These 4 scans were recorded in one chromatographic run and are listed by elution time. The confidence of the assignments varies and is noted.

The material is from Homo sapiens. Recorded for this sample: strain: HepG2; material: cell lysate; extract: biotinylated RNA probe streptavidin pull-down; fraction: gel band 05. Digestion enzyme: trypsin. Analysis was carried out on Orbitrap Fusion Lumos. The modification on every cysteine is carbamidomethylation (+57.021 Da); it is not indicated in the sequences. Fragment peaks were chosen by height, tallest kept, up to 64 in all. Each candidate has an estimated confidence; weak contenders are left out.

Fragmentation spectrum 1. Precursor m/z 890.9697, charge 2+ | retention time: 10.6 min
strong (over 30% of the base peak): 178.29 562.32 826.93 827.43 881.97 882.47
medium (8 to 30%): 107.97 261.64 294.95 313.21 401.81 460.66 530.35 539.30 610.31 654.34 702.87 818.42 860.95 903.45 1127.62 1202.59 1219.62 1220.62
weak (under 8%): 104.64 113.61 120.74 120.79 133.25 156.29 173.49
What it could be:
1. RRPENPKPQ[Deamidated]DGKETK (confidence 55%)
2. RRPEN[Deamidated]PKPQDGKETK (confidence 5%)
3. anything else (confidence 40%)
Assignments (first sequence):
- prec-17(2+), 882.47
- y5, 562.32
- prec-18(2+), 881.97
- b10+i, 1220.62
- b10(2+), 610.31
- b10, 1219.62
- y8, 903.45
- b4, 539.30
- b10-17, 1202.59
- b12(2+), 702.87
- b2, 313.21

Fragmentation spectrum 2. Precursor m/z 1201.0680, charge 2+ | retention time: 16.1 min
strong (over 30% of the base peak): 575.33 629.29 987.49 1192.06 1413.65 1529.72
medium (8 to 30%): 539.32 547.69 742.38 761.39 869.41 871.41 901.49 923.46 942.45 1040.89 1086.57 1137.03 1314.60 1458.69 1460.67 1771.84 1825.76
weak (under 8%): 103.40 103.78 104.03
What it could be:
1. KGQEADLEAGGEEVPEAN[Deamidated]GSAGKR with an M+1 precursor (confidence 85%)
2. anything else (confidence 15%)
Monoisotopic mass: 2399.1201 Da; Species: Homo sapiens; Order not fixed by the main ion series: K1-D6, G10-E13, P15-E16, A17-N18, G19-R24
Assignments:
- y10, 987.49
- y6, 575.33
- b14, 1413.65
- b6, 629.29
- y16, 1529.72
- prec-17(2+), 1192.06
- y15, 1458.69
- b8, 871.41
- b13, 1314.60
- y8, 761.39
- b9, 942.45
- y11, 1086.57
- y18, 1771.84
- b7, 742.38

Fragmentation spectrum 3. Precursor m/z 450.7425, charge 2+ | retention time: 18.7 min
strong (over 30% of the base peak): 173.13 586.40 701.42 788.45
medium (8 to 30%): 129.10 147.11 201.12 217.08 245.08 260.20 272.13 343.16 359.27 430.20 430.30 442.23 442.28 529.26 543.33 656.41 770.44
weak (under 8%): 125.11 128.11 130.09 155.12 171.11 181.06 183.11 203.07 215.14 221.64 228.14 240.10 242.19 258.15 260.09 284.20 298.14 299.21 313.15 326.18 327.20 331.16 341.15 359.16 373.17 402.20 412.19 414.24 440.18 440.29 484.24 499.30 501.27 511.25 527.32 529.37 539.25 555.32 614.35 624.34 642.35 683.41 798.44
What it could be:
1. DELTPLGR (confidence 35%)
2. anything else (confidence 65%)
Assignments:
- y4, 442.28
- b2, 245.08
- prec-17(2+), 442.23
- a2, 217.08
- y5, 543.33
- y6, 656.41
- y4(2+), 221.64

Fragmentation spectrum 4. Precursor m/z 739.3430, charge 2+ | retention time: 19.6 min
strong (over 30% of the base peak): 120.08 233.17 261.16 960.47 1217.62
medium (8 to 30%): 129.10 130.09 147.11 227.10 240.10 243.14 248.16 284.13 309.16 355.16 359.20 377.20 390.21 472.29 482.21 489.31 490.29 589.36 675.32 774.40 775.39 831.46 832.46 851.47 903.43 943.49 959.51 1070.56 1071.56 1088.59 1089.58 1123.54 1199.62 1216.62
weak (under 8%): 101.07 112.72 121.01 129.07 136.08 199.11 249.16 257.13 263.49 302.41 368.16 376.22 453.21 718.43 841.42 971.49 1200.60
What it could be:
1. AGPEYGQGMN[Deamidated]PISR (confidence 40%)
2. AGPEYGQ[Deamidated]GMNPISR (confidence 35%)
3. anything else (confidence 25%)
Assignments (first sequence):
- y9, 960.47
- y10, 1123.54
- y4, 472.29
- y7, 775.39
- y12(2+), 675.32
- y8, 903.43
- b4, 355.16
- a2, 101.07
- Y immonium, 136.08
- b2, 129.07